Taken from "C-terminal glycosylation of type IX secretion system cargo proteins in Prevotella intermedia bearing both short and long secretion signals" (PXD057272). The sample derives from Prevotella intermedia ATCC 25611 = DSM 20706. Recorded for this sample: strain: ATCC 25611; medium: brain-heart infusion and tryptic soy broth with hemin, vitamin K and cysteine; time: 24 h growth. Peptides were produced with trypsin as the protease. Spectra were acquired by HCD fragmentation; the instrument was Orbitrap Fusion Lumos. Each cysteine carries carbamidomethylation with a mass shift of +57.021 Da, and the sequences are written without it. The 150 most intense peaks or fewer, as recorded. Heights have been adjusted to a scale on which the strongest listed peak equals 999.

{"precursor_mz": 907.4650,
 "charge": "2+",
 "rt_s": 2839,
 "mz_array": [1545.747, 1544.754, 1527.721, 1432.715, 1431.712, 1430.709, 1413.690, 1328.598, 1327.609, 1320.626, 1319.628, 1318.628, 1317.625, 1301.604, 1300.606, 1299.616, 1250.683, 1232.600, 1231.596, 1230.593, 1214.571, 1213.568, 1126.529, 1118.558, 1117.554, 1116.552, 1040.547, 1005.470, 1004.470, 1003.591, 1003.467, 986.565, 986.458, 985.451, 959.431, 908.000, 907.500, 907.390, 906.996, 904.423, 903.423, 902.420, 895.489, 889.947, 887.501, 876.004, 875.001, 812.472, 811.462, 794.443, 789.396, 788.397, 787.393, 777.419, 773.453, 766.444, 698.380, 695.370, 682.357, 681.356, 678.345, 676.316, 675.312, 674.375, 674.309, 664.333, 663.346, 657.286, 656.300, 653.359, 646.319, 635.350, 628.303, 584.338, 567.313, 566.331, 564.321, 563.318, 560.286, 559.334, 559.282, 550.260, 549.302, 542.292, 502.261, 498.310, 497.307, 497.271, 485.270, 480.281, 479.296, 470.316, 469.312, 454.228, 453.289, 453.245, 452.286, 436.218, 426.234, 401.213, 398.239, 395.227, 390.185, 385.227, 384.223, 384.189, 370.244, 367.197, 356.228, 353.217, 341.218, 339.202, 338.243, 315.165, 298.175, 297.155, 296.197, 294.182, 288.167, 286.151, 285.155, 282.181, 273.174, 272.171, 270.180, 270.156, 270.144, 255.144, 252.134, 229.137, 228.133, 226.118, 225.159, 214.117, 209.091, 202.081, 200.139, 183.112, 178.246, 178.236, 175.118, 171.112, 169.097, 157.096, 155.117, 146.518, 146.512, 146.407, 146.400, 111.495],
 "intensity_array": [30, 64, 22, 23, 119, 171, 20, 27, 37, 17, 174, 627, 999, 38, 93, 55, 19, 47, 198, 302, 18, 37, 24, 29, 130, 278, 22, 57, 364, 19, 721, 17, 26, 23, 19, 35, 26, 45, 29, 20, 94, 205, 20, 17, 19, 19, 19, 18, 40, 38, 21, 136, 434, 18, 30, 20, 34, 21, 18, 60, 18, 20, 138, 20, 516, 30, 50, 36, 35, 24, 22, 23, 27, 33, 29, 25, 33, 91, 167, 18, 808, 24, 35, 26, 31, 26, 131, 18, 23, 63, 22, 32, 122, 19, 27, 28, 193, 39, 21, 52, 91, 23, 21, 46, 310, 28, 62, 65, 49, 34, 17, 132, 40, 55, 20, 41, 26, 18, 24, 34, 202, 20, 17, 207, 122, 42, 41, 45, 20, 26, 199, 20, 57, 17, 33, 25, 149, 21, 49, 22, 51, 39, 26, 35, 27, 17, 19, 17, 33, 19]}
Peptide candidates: unknown
Precursor neutral mass: 1812.915 Da